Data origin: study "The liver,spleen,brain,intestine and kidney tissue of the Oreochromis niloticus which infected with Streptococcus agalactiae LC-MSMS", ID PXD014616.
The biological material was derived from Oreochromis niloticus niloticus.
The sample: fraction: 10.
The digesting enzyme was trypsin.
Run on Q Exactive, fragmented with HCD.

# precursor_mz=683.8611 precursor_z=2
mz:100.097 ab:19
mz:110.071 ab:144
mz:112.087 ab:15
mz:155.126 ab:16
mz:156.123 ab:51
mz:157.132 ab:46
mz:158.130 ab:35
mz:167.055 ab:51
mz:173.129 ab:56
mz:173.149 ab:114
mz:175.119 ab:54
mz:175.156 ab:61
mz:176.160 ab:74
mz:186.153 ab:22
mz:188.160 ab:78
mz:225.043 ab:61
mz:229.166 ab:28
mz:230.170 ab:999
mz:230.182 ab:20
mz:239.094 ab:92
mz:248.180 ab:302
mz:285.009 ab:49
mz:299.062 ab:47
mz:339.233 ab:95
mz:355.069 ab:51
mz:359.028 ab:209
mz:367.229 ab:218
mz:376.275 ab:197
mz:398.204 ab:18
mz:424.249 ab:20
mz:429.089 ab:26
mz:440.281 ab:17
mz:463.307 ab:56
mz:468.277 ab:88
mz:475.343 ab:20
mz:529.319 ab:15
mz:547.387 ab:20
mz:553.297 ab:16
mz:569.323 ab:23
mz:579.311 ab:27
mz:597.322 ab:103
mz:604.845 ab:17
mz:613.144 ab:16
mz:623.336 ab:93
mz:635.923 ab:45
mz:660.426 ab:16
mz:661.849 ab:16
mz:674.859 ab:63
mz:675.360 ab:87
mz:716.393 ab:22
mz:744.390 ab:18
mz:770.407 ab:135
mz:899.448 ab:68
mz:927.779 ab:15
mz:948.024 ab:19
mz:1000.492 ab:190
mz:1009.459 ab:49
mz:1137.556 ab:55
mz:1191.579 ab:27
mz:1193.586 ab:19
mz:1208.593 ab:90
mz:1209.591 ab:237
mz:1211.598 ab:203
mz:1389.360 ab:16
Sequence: [TMT6plex]-HTEFC[Carbamidomethyl]SK[TMT6plex]
Estimated probability: 99%
PTMs: a TMT 6/10/11-plex tag on the N-terminus, carbamidomethylation on C5 and a TMT 6/10/11-plex tag on K7; Monoisotopic mass: 1365.7117 Da; Precursor error: -2.9 ppm; Share of listed intensity explained: 51%; Protein's organism: Oreochromis niloticus; Precursor neutral mass: 1365.708 Da
Interpreted peaks: 376.28 (y1); 463.31 (y2); 623.34 (y3); 770.41 (y4); 899.45 (y5); 1000.49 (y6); 367.23 (b1); 468.28 (b2); 597.32 (b3); 744.39 (b4); 579.31 (b3-H2O); 339.23 (a1); 440.28 (a2); 569.32 (a3); 716.39 (a4); 674.86 (p-H2O++); 110.07 (immonium H); 230.17 (cleaved tag); 675.36 (p-H2O++ isotope)